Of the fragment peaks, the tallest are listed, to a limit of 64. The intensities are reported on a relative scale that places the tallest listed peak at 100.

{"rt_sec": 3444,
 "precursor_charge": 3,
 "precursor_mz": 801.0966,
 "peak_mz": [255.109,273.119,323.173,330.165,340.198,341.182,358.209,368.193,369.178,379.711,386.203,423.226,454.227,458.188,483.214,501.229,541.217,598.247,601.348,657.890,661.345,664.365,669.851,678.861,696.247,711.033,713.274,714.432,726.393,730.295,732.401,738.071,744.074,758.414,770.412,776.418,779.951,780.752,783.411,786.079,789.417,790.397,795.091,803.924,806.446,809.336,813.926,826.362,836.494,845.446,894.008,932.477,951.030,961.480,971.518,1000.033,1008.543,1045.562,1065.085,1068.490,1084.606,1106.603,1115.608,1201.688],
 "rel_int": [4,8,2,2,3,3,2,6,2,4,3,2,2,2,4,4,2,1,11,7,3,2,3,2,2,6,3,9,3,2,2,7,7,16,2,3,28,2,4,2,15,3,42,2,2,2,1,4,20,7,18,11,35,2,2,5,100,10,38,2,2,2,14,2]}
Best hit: unassigned

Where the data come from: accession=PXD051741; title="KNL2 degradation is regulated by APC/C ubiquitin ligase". Origin (species): Arabidopsis thaliana. Sample conditions: extract: IgG bead affinity purification, in-gel tryptic digest. Digestion of the proteins employed trypsin. Acquisition instrument: maXis.